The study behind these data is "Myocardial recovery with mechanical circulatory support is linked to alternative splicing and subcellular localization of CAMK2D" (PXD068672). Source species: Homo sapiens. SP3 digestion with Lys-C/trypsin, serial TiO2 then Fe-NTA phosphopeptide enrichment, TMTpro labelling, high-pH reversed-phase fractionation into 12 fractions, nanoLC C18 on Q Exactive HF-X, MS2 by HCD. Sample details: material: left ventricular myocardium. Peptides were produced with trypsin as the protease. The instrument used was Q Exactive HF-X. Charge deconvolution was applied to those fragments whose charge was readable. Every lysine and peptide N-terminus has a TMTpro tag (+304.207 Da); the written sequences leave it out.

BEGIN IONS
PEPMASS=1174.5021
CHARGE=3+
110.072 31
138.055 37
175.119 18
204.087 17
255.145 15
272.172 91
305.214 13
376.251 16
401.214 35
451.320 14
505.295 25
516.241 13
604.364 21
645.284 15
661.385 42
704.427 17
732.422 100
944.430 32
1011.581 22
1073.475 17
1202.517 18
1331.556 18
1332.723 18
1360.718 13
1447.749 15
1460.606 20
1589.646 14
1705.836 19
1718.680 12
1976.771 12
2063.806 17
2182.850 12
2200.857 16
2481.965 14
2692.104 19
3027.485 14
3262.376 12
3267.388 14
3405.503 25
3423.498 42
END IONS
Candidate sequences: {"AEVGAPLS[Phospho]PDHSEEEEEEEEGLEEDEPR": "very high"}
Mods: phosphorylation on S8 | Molecular formula: C136[13C]7H219N34[15N]2O65P | Calculated mass: 3520.4851 Da | Precursor error: -0.2 ppm | Share of listed intensity explained: 79% | Backbone bonds with an ion: 20 of 27 | Species: Homo sapiens | Precursor neutral mass: 3520.484 Da
Annotated peaks: [(110.072, "imm H"), (175.119, "y1"), (255.145, "y2-17"), (272.172, "y2"), (305.214, "whole tag"), (376.251, "b1"), (401.214, "y3"), (505.295, "b2"), (516.241, "y4"), (604.364, "b3"), (645.284, "y5"), (661.385, "b4"), (704.427, "a5"), (732.422, "b5"), (944.430, "y8"), (1011.581, "b8-98"), (1073.475, "y9"), (1202.517, "y10"), (1331.556, "y11"), (1360.718, "b11-98"), (1447.749, "b12-98"), (1460.606, "y12"), (1589.646, "y13"), (1705.836, "b14-98"), (1718.680, "y14"), (1976.771, "y16"), (2063.806, "y17"), (2182.850, "y18-18"), (2200.857, "y18"), (2481.965, "y21-98"), (2692.104, "y23-98")]